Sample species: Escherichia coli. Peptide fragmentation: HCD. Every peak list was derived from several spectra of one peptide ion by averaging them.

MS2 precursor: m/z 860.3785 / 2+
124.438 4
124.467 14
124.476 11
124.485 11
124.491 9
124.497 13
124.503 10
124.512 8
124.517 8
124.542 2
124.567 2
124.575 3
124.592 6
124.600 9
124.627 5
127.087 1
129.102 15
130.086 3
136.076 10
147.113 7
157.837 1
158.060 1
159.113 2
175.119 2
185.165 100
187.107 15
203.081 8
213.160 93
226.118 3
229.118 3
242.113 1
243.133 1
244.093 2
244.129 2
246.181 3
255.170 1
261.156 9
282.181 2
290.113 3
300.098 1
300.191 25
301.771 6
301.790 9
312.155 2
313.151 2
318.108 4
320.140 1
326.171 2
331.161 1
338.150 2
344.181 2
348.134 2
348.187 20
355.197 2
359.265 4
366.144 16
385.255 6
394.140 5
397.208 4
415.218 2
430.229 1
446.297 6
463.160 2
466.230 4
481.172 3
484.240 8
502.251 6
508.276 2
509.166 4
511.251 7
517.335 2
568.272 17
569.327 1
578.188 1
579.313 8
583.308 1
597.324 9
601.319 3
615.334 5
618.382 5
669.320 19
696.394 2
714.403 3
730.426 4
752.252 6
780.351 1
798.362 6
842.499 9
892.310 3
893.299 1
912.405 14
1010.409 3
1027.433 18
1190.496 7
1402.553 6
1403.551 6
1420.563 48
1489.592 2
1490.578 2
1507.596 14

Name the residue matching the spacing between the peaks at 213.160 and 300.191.
Spacing 87.031 -> serine (S), residue mass 87.032.

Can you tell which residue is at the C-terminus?
Lysine, i.e. K.

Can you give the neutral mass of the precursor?
(m/z − 1.00728) × 2 = 1718.742 Da.

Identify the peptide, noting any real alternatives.
LVSW[Carboxy]YDNETGYSNK
Estimated probability: 0.99
Could also be: none

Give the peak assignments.
| m/z | ion |
|---|---|
| 147.113 | y1 |
| 261.156 | y2 |
| 348.187 | y3 |
| 511.251 | y4 |
| 568.272 | y5 |
| 669.320 | y6 |
| 798.362 | y7 |
| 912.405 | y8 |
| 1027.433 | y9 |
| 1190.496 | y10 |
| 1420.563 | y11 |
| 1507.596 | y12 |
| 213.160 | b2 |
| 300.191 | b3 |
| 129.102 | y1-H2O |
| 130.086 | y1-NH3 |
| 244.129 | y2-NH3 |
| 331.161 | y3-NH3 |
| 780.351 | y7-H2O |
| 1010.409 | y9-NH3 |
| 1402.553 | y11-H2O |
| 1489.592 | y12-H2O |
| 1490.578 | y12-NH3 |
| 282.181 | b3-H2O |
| 185.165 | a2 |
| 159.113 | int(VS-CO) |
| 187.107 | int(VS) |
| 244.093 | int(NE) |
| 290.113 | int(SW[Carboxy]-CO) |
| 300.098 | int(SW[Carboxy]-H2O) |
| 318.108 | int(SW[Carboxy]) |
| 366.144 | int(W[Carboxy]Y-CO) |
| 394.140 | int(W[Carboxy]Y) |
| 463.160 | int(SW[Carboxy]Y-H2O) |
| 481.172 | int(SW[Carboxy]Y) |
| 509.166 | int(W[Carboxy]YD) |
| 136.076 | immonium Y |
| 1403.551 | y11-H2O iso1 |

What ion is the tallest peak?
The ion a2 accounts for m/z 185.165: the first 2 residues (LV), charge 1+, minus CO.

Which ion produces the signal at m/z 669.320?
The ion at m/z 669.320 is y6, corresponding to the last 6 residues (TGYSNK), charge 1+.

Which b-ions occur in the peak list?
b2 and b3.